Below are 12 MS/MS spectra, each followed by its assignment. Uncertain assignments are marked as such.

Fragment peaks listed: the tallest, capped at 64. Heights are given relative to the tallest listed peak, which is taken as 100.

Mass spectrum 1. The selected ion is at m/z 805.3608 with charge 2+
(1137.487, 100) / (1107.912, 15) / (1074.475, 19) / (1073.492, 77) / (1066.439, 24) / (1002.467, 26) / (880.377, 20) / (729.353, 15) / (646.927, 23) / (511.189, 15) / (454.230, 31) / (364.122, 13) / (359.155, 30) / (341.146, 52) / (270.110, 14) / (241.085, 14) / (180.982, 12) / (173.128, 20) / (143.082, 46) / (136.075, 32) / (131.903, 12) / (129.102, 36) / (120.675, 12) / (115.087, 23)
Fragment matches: 880.377: y7, 1066.439: y9 +DA, 1137.487: y10 +A, 143.082: b2 +AA, 359.155: b4 +ES, 729.353: b8, 1073.492: y10-CH4SO, 341.146: b4-H2O, 454.230: b5-H2O, 115.087: a2
Sequence: AAESIADASINEDM(+15.99)R selected as M+1
Assignment confidence: likely

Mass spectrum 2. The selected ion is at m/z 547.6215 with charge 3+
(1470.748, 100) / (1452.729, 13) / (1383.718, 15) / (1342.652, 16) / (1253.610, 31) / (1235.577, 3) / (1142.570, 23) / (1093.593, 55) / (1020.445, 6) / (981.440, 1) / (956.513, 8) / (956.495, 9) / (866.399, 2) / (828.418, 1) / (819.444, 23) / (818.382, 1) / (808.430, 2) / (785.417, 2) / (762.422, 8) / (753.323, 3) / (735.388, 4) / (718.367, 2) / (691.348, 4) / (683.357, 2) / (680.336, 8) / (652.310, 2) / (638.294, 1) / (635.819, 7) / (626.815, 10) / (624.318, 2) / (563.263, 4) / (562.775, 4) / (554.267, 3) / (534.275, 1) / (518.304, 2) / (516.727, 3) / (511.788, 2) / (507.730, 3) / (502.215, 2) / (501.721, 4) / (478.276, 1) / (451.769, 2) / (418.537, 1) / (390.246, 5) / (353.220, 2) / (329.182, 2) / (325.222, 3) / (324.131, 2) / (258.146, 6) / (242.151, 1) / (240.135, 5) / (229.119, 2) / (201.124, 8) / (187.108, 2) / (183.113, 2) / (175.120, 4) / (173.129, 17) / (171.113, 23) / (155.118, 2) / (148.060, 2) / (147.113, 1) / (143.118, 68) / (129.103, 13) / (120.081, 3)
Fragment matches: 147.113: y1 +K, 390.246: y3 +SR, 518.304: y4 +Q, 762.422: y6 +PF, 819.444: y7 +G, 956.513: y8 +H, 1142.570: y10 +GQ(+0.98), 635.819: y11 2+ +Q, 1383.718: y12 +L, 1470.748: y13 +S, 785.417: y14 2+ +V, 171.113: b2 +AV, 258.146: b3 +S, 129.103: y1-H2O, 534.275: y9-H2O 2+, 562.775: y10-H2O 2+, 1253.610: y11-NH3, 626.815: y11-H2O 2+, 683.357: y12-H2O 2+, 1452.729: y13-H2O, 240.135: b3-H2O, 353.220: b4-H2O, 143.118: a2, 173.129: int(SL-CO), 183.113: int(SL-H2O), 187.108: int(VS), 201.124: int(SL), 242.151: int(LQ), 324.131: int(GQ(+0.98)H), 329.182: int(SLQ), 120.081: immonium F
Sequence: AVSLQGQ(+0.98)HGPFQSRK
Assignment confidence: probable
Backbone bonds with an ion: 11 of 14; Stretches of unproven order: G6-Q7, P10-F11, S13-R14

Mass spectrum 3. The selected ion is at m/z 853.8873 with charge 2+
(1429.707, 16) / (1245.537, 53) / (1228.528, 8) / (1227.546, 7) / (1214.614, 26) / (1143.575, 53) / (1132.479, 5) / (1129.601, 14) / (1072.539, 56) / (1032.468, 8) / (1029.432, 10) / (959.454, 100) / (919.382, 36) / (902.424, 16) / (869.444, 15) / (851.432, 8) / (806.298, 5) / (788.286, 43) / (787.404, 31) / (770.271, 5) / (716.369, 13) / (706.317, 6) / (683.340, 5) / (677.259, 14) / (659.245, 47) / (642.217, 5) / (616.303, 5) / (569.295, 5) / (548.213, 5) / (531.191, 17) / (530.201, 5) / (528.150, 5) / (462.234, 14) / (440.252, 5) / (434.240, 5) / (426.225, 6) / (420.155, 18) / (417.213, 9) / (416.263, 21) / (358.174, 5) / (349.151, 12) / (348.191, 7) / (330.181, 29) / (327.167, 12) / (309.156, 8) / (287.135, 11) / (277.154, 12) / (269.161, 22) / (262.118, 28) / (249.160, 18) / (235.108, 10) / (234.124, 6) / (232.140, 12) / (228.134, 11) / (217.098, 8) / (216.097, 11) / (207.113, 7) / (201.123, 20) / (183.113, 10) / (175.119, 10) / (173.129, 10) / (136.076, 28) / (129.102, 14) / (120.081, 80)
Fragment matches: 269.161: y2 +HI, 420.155: y3 +C(+47.98), 548.213: y4 +Q, 677.259: y5 +E, 806.298: y6 +E, 919.382: y7 +L, 1245.537: y10 +PTQ, 201.123: b2 +LS, 348.191: b3 +F, 462.234: b4 +N, 530.201: y4-H2O, 531.191: y4-NH3, 659.245: y5-H2O, 788.286: y6-H2O, 1029.432: y8-H2O, 183.113: b2-H2O, 330.181: b3-H2O, 173.129: a2, 434.240: a4, 207.113: int(SF-CO), 217.098: int(SF-H2O), 234.124: int(FN-CO), 235.108: int(SF), 262.118: int(FN), 309.156: int(PTQ-H2O), 327.167: int(PTQ), 349.151: int(SFN), 440.252: int(PTQL), 569.295: int(PTQLE), 120.081: immonium F
Sequence: LSFNPTQLEEQC(+47.98)HI
Assignment confidence: probable
Backbone bonds with an ion: 9 of 13; Stretches of unproven order: L1-S2, P5-Q7, H13-I14

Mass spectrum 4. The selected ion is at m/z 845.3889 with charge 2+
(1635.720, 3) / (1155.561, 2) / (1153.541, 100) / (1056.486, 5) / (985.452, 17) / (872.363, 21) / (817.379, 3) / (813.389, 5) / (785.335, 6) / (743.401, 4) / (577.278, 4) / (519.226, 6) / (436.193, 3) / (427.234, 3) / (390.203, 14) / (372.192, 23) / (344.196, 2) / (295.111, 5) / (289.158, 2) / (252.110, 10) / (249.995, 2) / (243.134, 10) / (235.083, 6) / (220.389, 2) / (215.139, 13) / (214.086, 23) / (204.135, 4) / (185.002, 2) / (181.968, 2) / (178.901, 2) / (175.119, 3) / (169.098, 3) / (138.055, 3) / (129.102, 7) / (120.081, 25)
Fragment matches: 204.135: y2 +GK, 785.335: y7, 872.363: y8 +S, 985.452: y9 +L, 1056.486: y10 +A, 1153.541: y11 +P, 577.278: y11 2+, 243.134: b2 +EI, 390.203: b3 +F, 129.102: y1-H2O, 372.192: b3-H2O, 519.226: b4-H2O, 215.139: a2, 813.389: precursor-CH4SO 2+, 169.098: int(PA), 295.111: int(FM(+15.99)), 120.081: immonium F
Sequence: EIFM(+15.99)PALSSTM(+31.99)TEGK
Assignment confidence: probable
Backbone bonds with an ion: 8 of 14; Stretches of unproven order: E1-I2, S9-E13, G14-K15

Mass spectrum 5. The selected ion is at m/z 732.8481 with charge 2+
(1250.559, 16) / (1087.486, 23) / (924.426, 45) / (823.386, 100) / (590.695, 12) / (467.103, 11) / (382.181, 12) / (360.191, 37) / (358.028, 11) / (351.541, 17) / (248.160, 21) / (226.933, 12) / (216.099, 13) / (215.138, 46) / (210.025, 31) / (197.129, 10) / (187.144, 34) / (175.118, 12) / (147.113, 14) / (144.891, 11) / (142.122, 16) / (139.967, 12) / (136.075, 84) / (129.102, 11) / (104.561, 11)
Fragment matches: 147.113: y1 +K, 248.160: y2 +T, 823.386: y6, 924.426: y7 +T, 1087.486: y8 +Y, 1250.559: y9 +Y, 215.138: b2 +LT, 129.102: y1-H2O, 197.129: b2-H2O, 360.191: b3-H2O, 187.144: a2, 136.075: immonium Y
Sequence: LTYYTPEYE(+57.02)TK
Assignment confidence: possible
Other possibilities: LTYYTPE(+57.02)YETK - unlikely
Localization is not certain.

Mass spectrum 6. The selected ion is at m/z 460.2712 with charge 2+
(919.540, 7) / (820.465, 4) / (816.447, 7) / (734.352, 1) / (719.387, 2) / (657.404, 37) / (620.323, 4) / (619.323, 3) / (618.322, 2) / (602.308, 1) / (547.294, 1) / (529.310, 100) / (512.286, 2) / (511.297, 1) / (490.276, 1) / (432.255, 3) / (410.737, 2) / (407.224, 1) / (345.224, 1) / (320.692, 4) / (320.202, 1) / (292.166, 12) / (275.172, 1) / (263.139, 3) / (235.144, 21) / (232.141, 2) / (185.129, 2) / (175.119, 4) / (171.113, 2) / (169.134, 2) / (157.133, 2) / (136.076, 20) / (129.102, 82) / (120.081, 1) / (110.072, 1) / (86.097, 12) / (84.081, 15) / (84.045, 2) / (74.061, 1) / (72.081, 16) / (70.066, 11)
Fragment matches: 175.119: y1 +R, 232.141: y2 +G, 345.224: y3 +L, 432.255: y4 +S, 529.310: y5 +P, 657.404: y6 +K, 820.465: y7 +Y, 410.737: y7 2+, 263.139: b2 +VY, 511.297: y5-H2O, 512.286: y5-NH3, 320.202: y6-H2O 2+, 320.692: y6-NH3 2+, 235.144: a2, 919.540: precursor, 171.113: int(LG), 292.166: int(YK), 70.066: immonium P, 72.081: immonium V, 84.081: immonium K-NH3, 86.097: immonium L/I, 136.076: immonium Y
Sequence: VYKPSLGR
Assignment confidence: confident
Backbone bonds with an ion: 7 of 7; Stretches of unproven order: none

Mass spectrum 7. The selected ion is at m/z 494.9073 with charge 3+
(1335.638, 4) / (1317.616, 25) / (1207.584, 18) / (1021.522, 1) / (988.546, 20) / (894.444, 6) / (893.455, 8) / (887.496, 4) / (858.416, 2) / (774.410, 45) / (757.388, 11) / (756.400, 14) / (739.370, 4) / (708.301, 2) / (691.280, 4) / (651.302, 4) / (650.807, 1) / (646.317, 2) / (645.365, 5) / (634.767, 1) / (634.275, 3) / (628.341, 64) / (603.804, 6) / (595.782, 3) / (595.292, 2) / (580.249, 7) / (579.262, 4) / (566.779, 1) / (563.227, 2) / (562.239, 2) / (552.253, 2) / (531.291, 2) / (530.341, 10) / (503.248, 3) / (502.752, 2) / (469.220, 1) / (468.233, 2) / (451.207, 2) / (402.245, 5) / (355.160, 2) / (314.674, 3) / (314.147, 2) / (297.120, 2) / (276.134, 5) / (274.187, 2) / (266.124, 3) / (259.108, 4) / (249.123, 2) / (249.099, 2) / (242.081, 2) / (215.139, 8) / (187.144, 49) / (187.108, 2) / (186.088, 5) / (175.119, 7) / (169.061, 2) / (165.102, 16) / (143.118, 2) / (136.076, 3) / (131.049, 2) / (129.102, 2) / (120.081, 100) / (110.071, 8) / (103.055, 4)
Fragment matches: 175.119: y1 +R, 274.187: y2 +V, 402.245: y3 +Q, 531.291: y4 +E, 628.341: y5 +P, 314.674: y5 2+, 756.400: y6 +Q, 893.455: y7 +H, 1021.522: y8 +Q, 1207.584: y10 +GQ(+0.98), 1335.638: y11 +Q, 276.134: b2 +FQ, 739.370: y6-NH3, 502.752: y8-NH3 2+, 566.779: y9-H2O 2+, 595.292: y10-H2O 2+, 595.782: y10-NH3 2+, 259.108: b2-NH3, 355.160: b6-H2O 2+, 186.088: int(QG), 266.124: int(QH), 110.071: immonium H, 120.081: immonium F
Sequence: FQGQ(+0.98)QHQPEQVR
Assignment confidence: likely
Other possibilities: FQGQQ(+0.98)HQPEQVR - unlikely; FQGQQHQ(+0.98)PEQVR - unlikely
Localization is not certain.

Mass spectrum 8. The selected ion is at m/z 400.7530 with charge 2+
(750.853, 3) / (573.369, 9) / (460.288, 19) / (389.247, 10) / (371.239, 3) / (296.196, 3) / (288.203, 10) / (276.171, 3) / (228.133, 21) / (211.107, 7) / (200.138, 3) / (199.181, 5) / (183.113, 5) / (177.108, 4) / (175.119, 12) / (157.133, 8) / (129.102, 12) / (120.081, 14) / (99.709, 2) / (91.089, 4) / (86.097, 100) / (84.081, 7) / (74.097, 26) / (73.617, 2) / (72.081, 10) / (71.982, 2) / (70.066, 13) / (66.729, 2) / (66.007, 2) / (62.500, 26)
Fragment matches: 175.119: y1 +R, 276.171: y2 +T, 389.247: y3 +I, 460.288: y4 +A, 573.369: y5 +I, 228.133: b2 +LN, 371.239: y3-H2O, 211.107: b2-NH3, 200.138: a2, 86.097: immonium L/I
Sequence: LNIAITR
Assignment confidence: confident
Backbone bonds with an ion: 5 of 6; Stretches of unproven order: L1-N2

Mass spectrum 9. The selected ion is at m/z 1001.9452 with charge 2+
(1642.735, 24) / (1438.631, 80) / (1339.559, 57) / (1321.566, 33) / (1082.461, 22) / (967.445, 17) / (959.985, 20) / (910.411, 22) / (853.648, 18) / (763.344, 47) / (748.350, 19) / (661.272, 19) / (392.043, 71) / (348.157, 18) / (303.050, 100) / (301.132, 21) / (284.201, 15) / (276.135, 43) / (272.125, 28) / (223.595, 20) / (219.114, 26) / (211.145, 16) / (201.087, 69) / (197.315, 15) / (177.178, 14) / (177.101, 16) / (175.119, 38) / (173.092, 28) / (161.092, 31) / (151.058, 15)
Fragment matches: 161.092: y2 +AA, 301.132: b2 +YH, 763.344: b6, 910.411: b7 +F, 967.445: b8 +G, 1082.461: b9 +N(+0.98), 1339.559: b11 +EQ, 1438.631: b12 +V, 1642.735: b14 +GF, 272.125: y3-H2O, 1321.566: b11-H2O, 661.272: b11-H2O 2+, 173.092: int(AE-CO), 201.087: int(AE), 219.114: int(FA), 276.135: int(GFA), 348.157: int(FAE)
Sequence: YHTVFDFGN(+0.98)EQVGFAEAA
Assignment confidence: probable
Other possibilities: YHTVFDFGNEQ(+0.98)VGFAEAA - unlikely
Localization is not certain.
Backbone bonds with an ion: 9 of 17; Stretches of unproven order: Y1-H2, T3-D6, E10-Q11, G13-F14, A15-E16

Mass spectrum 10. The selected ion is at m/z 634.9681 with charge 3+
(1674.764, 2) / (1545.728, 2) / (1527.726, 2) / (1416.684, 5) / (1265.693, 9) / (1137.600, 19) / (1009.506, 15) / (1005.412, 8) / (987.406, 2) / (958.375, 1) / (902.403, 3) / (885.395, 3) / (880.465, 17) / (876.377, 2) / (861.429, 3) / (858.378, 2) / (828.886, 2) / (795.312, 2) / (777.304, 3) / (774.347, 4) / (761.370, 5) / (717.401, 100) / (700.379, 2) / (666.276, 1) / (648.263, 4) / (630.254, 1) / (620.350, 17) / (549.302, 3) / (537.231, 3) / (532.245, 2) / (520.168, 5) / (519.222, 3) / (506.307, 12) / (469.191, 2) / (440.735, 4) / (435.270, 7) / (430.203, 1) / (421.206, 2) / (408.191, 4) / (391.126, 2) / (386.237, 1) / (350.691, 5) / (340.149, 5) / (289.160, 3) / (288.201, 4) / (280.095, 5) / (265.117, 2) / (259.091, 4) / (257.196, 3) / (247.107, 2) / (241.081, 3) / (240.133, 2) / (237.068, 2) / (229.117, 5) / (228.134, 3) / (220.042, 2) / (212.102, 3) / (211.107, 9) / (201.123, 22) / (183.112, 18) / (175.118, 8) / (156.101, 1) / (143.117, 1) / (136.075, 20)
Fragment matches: 175.118: y1 +R, 288.201: y2 +I, 435.270: y3 +F, 506.307: y4 +A, 620.350: y5 +N, 717.401: y6 +P, 880.465: y7 +Y, 440.735: y7 2+, 1009.506: y8 +E, 1137.600: y9 +K, 1265.693: y10 +K, 1416.684: y11 +C(+47.98), 1545.728: y12 +E, 1674.764: y13 +E, 229.117: b2 +EV, 700.379: y6-NH3, 350.691: y6-NH3 2+, 1527.726: y12-H2O, 828.886: y13-H2O 2+, 211.107: b2-H2O, 340.149: b3-H2O, 469.191: b4-H2O, 876.377: b7-H2O, 1005.412: b8-H2O, 201.123: a2, 212.102: int(PN), 241.081: int(EE-H2O), 257.196: int(KK), 259.091: int(EE), 280.095: int(C(+47.98)K), 386.237: int(KKE), 408.191: int(C(+47.98)KK), 421.206: int(KEY), 430.203: int(PNAF), 537.231: int(EC(+47.98)KK), 549.302: int(KKEY), 136.075: immonium Y
Sequence: EVEEC(+47.98)KKEYPNAFIR
Assignment confidence: probable
Backbone bonds with an ion: 13 of 14; Stretches of unproven order: E1-V2

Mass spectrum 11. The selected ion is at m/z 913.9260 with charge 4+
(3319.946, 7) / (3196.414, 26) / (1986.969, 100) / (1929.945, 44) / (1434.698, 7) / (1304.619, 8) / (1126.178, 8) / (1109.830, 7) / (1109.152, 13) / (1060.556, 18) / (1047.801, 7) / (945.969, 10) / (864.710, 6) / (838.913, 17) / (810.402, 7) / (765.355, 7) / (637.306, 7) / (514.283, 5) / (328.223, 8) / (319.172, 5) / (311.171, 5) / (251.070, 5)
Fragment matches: 319.172: y3 +GSR, 1304.619: y13, 838.913: y17 2+, 1986.969: y20 +PNV, 3196.414: y31, 1109.152: y32 3+ +E, 328.223: b3 +TLL, 514.283: b5 +EG, 311.171: int(PNV)
Sequence: TLLEGEESRM(+15.99)SGEC(+57.02)APNVSVSVSTSH(+57.02)TTISGGGSR
Assignment confidence: unlikely

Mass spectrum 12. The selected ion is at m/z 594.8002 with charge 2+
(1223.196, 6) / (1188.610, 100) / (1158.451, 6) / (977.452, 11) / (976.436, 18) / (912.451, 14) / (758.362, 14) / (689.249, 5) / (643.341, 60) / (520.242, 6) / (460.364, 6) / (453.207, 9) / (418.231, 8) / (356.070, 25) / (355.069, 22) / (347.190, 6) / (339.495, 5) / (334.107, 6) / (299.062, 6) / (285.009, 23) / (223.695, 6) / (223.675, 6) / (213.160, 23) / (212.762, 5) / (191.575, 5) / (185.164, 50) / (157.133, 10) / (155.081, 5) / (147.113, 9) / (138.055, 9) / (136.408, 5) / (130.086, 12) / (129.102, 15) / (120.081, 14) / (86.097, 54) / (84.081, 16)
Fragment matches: 147.113: y1 +K, 347.190: y3 +AE, 418.231: y4 +A, 643.341: y6 +PQ, 758.362: y7 +D, 453.207: y8 2+ +M(+15.99), 976.436: y9 +A, 213.160: b2 +VL, 129.102: y1-H2O, 130.086: y1-NH3, 185.164: a2, 334.107: int(AM(+15.99)D), 84.081: immonium K-NH3, 86.097: immonium L/I
Sequence: VLAM(+15.99)DPQAAEK
Assignment confidence: confident
Backbone bonds with an ion: 7 of 10; Stretches of unproven order: V1-L2, P6-Q7, A9-E10

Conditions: The origin of the sample is Arabidopsis thaliana. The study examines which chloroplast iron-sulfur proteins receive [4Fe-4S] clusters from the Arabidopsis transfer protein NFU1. The digesting enzyme was trypsin. Instrument: Q Exactive. Fragments with a clear isotope pattern were recalculated as singly charged ions.